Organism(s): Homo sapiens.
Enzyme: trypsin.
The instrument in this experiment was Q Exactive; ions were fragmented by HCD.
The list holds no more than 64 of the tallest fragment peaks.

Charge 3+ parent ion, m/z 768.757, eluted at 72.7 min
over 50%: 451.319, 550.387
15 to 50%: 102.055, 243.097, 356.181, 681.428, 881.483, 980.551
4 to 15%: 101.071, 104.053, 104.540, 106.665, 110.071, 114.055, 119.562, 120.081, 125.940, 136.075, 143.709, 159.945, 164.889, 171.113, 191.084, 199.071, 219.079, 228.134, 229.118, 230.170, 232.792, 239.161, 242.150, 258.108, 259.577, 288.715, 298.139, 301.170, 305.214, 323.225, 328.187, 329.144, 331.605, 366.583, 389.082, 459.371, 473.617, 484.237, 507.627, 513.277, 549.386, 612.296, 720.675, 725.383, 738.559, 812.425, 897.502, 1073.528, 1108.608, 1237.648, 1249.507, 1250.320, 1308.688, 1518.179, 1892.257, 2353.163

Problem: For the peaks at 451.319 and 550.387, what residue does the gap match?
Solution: The match is valine (V): gap 99.068, residue mass 99.068.

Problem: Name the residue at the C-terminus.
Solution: The residue is lysine (K).

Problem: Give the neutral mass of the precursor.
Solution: First m/z − 1.00728, then × 3: 2303.249 Da.

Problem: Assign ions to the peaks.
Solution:
451.319  y1
550.387  y2
681.428  y3
897.502  y5
114.055  b1
243.097  b2
356.181  b3
484.237  b4
612.296  b5
725.383  b6
881.483  b7
980.551  b8
1108.608  b9
1237.648  b10
1308.688  b11
812.425  b14(2+)
328.187  a3
171.113  internal AV
191.084  internal SM-CO
219.079  internal SM
228.134  internal VQ
229.118  internal VE
242.150  internal LQ
258.108  internal QE
329.144  internal QEA
513.277  internal RVQE
101.071  immonium Q
102.055  immonium E
104.053  immonium M
305.214  tag ion

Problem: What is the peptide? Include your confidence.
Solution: [Acetyl]-AELQQLRVQEAVESMVK[TMTpro]
Match probability: 99%

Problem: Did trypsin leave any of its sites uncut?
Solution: The enzyme failed to cut after R7, giving a count of 1.

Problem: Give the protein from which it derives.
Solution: Protein FAM136A (FAM136A, Q96C01), residues 2 to 18.

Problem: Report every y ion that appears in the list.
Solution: y1, y2, y3 and y5.

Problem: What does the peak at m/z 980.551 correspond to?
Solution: At m/z 980.551 the ion is b8, which denotes the first 8 residues (AELQQLRV), charge 1+.